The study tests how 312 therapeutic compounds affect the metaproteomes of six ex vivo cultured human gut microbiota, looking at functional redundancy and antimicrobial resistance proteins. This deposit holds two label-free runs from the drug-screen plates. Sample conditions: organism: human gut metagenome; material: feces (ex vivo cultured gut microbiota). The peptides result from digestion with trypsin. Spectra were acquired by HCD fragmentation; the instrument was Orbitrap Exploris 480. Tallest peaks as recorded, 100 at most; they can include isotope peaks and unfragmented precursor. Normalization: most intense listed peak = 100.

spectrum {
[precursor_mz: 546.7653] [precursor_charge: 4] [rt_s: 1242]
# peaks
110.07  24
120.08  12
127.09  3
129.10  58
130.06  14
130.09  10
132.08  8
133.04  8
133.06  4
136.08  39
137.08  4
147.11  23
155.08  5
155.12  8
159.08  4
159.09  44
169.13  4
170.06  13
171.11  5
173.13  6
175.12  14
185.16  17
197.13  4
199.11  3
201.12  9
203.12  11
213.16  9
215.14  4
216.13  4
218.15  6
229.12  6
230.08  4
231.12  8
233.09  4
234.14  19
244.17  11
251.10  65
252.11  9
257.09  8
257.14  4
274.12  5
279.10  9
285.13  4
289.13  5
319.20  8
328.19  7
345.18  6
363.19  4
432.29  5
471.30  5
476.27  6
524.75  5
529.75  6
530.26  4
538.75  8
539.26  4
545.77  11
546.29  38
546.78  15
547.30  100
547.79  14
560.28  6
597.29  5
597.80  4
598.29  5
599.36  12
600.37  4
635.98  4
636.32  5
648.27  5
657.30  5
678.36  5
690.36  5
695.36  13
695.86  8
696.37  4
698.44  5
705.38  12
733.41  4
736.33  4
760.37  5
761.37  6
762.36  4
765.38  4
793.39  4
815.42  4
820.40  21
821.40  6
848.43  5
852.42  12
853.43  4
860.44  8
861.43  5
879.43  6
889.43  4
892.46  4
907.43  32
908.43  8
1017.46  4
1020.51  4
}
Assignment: DYLDC(+57.02)KPVHAHDGTVIESK (very high)
Chemical formula: C94H146N26O32S | Calculated monoisotopic mass: 2183.0317 Da | Precursor mass error: +0.2 ppm | Bond coverage: 10 of 18 | Precursor neutral mass: 2183.032 Da | Stretches of unproven order: D1-Y2, D4-K6, P7-V8, H9-H11, G13-V15
Peak assignments: 110.07 (H immonium); 129.10 (y1-18); 130.09 (y1-17); 133.04 (C(cam) immonium); 136.08 (Y immonium); 137.08 (Y immonium+i); 147.11 (y1); 216.13 (y2-18); 234.14 (y2); 251.10 (a2); 252.11 (a2+i); 279.10 (b2); 345.18 (y3-18); 363.19 (y3); 476.27 (y4); 597.29 (y11^2); 597.80 (y11^2+i); 598.29 (y16^3); 635.98 (y17^3); 636.32 (y17^3+i); 657.30 (PVHAHD internal); 695.36 (y13^2); 695.86 (y13^2+i); 733.41 (y7); 848.43 (y8)